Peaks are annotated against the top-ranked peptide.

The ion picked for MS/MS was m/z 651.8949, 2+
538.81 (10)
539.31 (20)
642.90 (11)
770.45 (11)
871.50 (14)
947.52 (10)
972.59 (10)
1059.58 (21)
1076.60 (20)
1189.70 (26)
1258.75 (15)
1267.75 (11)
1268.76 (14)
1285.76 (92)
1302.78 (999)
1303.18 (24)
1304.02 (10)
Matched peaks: 1076.60 y9; 538.81 y9 2+; 1189.70 y10 +I; 972.59 b9; 770.45 y6-NH3; 871.50 y7-NH3; 1059.58 y9-NH3; 642.90 parent-H2O 2+; 1302.78 parent
Leading candidate: IISTTTLNKRR (0.90)
PTMs: none
Chemical formula: C55H103N19O17
Share of listed intensity explained: 85%
Bonds covered: 3 of 10
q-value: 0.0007
Species: Homo sapiens
Measured neutral mass: 1301.775 Da

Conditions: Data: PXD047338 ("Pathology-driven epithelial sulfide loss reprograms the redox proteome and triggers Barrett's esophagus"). Biological source: Homo sapiens. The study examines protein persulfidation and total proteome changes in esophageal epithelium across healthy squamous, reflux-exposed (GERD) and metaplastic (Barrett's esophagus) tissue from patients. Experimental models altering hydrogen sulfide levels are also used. Recorded for this sample: material: esophageal biopsy. Digest: trypsin. Spectrometer: timsTOF Pro 2.